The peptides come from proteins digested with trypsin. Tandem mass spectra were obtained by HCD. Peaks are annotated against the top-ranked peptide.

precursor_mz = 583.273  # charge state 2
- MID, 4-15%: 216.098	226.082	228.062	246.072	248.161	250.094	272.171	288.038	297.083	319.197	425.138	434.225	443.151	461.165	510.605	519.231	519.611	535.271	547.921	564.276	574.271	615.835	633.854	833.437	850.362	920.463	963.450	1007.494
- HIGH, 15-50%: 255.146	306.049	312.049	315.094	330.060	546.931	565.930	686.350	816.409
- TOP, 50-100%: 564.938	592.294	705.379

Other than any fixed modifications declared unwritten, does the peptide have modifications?
Yes. Mods: carbamylation on the N-terminus.

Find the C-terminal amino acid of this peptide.
Lysine, symbol K.

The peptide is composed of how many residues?
11 residues.

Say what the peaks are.
248.161 = y2 +TK | 319.197 = y3 +A | 434.225 = y4 +D | 535.271 = y5 +T | 592.294 = y6 +G | 705.379 = y7 +L | 833.437 = y8 +Q | 920.463 = y9 +S | 1007.494 = y10 +S | 246.072 = b2 +(carb)-DS | 461.165 = b4 +SQ | 816.409 = y8-NH3 | 228.062 = b2-H2O | 315.094 = b3-H2O | 443.151 = b4-H2O | 574.271 = prec-H2O²⁺ | 216.098 = internal-SQ

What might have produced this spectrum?
(carb)-DSSQLGTDATK
Certainty: high

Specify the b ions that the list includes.
b2 and b4.

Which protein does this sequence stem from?
Band 4.1-like protein 2 (EPB41L2, O43491), residues 14 to 24.